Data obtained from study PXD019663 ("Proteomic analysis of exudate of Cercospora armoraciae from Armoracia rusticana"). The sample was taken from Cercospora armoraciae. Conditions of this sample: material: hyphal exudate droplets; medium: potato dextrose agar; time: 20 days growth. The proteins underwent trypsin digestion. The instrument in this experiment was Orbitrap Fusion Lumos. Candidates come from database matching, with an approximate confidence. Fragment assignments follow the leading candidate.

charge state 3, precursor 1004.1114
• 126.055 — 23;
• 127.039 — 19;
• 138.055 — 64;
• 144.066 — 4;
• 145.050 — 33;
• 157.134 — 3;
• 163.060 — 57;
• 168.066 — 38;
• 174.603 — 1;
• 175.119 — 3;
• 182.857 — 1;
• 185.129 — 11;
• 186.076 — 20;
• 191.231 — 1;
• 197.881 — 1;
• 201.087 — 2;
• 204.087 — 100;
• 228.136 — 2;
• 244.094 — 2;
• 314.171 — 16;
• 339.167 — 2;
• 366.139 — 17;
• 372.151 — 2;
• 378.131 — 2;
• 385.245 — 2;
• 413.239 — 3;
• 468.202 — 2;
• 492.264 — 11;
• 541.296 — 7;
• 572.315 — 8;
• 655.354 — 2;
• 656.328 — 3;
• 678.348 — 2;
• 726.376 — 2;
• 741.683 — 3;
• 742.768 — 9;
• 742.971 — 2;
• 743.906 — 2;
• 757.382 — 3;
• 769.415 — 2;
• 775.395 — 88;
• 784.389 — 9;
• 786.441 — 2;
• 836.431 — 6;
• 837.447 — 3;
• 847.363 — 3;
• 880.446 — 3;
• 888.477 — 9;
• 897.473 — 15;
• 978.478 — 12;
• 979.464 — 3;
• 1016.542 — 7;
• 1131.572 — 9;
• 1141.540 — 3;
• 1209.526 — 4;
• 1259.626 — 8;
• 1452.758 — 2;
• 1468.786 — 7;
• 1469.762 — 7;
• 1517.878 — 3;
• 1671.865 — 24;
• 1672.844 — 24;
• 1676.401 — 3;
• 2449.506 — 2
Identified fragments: y1 (175.119) | y5 (572.315) | y12 2+ (678.348) | b2 (185.129) | b3 (314.171) | b4 (413.239) | b5 (541.296) | b6 (656.328) | b7 (784.389) | b8 (897.473) | b8-NH3 (880.446) | a2 (157.134) | a4 (385.245) | oxonium HexNAc fragment (138.055) | oxonium HexNAc fragment (144.066) | oxonium HexNAc-2H2O (168.066) | oxonium HexNAc-H2O (186.076) | oxonium HexNAc (204.087) | oxonium HexHexNAc (366.139) | Y1 2+ (836.431) | Y0 (1468.786) | Y1 (1671.865) | int(AE) (201.087) | int(VQ) (228.136) | int(QD) (244.094) | int(QDQ) (372.151)
Proposed sequence: LAEVQDQIPSVN(HexNAc2Hex7)R via the M+1 peak (confidence 90%)
Chemical formula: C120H201N21O67; Calculated monoisotopic mass: 3008.2967 Da; Explained intensity: 50%; Backbone bonds with an ion: 9 of 12; Order taken from the database: P9-N12